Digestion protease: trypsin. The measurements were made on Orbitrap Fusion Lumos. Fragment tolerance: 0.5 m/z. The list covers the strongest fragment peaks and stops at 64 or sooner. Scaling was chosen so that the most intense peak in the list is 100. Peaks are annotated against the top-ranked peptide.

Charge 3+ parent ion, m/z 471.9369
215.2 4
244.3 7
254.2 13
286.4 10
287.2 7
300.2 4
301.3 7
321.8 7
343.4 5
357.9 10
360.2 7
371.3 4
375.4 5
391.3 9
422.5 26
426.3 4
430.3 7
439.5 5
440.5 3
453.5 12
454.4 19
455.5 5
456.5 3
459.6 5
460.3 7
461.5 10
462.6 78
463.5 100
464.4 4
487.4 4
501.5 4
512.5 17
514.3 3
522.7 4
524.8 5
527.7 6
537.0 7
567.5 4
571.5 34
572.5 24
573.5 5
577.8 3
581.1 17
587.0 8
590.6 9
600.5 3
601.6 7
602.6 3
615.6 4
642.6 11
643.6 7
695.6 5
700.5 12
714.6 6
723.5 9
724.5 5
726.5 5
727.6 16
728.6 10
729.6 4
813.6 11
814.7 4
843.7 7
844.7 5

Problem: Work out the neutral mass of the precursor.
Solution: The expression (m/z − 1.00728) × 3 evaluates to 1412.789 Da.

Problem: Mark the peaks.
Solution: y3 +AER (375.4), y5 +PV (571.5), y6 +E (700.5), y7 +I (813.6), y8^2 +L (463.5), y9^2 +P (512.5), y10^2 +H (581.1), b2 +RP (254.2), b3 +H (391.3), b5 +PL (601.6), b6 +I (714.6), b6^2 (357.9), b7 +E (843.7), b7^2 (422.5), y5^2 or y2-H2O (286.4), b5 iso1 (602.6), y7 iso1 (814.7), b7 iso1 (844.7)

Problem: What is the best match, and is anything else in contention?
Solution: RPHPLIEPVAER (prob. 99%)